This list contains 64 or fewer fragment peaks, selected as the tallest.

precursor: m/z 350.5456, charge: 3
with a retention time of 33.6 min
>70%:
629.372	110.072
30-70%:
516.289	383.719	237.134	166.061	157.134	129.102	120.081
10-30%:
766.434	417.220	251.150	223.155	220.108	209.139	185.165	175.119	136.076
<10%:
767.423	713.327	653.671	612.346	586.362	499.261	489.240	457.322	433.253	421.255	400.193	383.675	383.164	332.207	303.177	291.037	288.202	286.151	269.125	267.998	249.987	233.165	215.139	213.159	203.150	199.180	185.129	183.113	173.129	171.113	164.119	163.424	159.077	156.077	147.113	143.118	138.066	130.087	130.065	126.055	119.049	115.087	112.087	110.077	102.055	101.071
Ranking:
  AIVHLVNQR: almost certain
Molecular formula: C46H80N16O12
Monoisotopic mass: 1048.6142 Da
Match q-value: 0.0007
Fragment ions: {"immonium Q": 101.071, "immonium H": 110.072, "immonium R-NH3": 112.087, "a(2)": 157.134, "y(1)": 175.119, "b(2)": 185.129, "internal-IV-CO": 185.165, "internal-VH-CO": 209.139, "internal-IV": 213.159, "internal-HL-CO": 223.155, "internal-VH": 237.134, "internal-HL": 251.150, "y(2)-NH3": 286.151, "y(2)": 303.177, "y(6) 2+": 383.719, "y(3)-NH3": 400.193, "y(3)": 417.220, "b(4)": 421.255, "y(7) 2+": 433.253, "y(4)-NH3": 499.261, "y(4)": 516.289, "y(5)-NH3": 612.346, "y(5)": 629.372, "y(6)": 766.434}

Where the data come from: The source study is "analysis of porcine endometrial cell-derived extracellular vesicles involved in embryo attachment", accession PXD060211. The origin of the sample is Sus scrofa domesticus. Recorded for this sample: strain: primary endometrial cells; material: extracellular vesicles from cell culture medium; medium: DMEM without fetal bovine serum. The proteins were cleaved with trypsin. The instrument used was Q Exactive.